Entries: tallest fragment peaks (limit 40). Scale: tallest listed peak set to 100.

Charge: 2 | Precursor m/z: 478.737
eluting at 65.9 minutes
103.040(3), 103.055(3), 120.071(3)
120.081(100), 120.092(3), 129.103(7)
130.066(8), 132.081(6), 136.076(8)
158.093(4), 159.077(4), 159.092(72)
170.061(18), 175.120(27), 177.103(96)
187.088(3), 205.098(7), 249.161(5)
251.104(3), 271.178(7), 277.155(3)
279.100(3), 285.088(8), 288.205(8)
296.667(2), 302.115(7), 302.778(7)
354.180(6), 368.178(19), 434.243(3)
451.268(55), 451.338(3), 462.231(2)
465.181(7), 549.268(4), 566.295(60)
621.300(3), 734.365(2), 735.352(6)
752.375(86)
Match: GFWDYIR (99%)
Modifications: none
Molecular formula: C47H61N11O11
Share of listed intensity explained: 87%
Cleavages seen: 5 of 6
Observed mass: 955.459 Da
Stretches of unproven order: G1-F2
Peaks accounted for:
103.040(3) "?", 103.055(3) "?", 120.071(3) "?"
120.081(100) "F immonium", 120.092(3) "?", 129.103(7) "?"
130.066(8) "?", 132.081(6) "?", 136.076(8) "Y immonium"
158.093(4) "y1-NH3", 159.077(4) "?", 159.092(72) "W immonium"
170.061(18) "?", 175.120(27) "y1", 177.103(96) "a2"
187.088(3) "b2-H2O", 205.098(7) "b2", 249.161(5) "internal YI-CO"
251.104(3) "internal DY-CO", 271.178(7) "y2-NH3", 277.155(3) "internal YI"
279.100(3) "internal DY", 285.088(8) "?", 288.205(8) "y2"
296.667(2) "?", 302.115(7) "internal WD", 302.778(7) "?"
354.180(6) "?", 368.178(19) "y5-NH3++", 434.243(3) "y3-NH3"
451.268(55) "y3", 451.338(3) "?", 462.231(2) "?"
465.181(7) "internal WDY", 549.268(4) "y4-NH3", 566.295(60) "y4"
621.300(3) "?", 734.365(2) "y5-H2O", 735.352(6) "y5-NH3"
752.375(86) "y5"

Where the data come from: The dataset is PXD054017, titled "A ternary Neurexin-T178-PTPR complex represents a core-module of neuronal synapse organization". The study's record names Mus musculus and Rattus norvegicus. Protease for the digest: trypsin. Method used for fragmentation: HCD.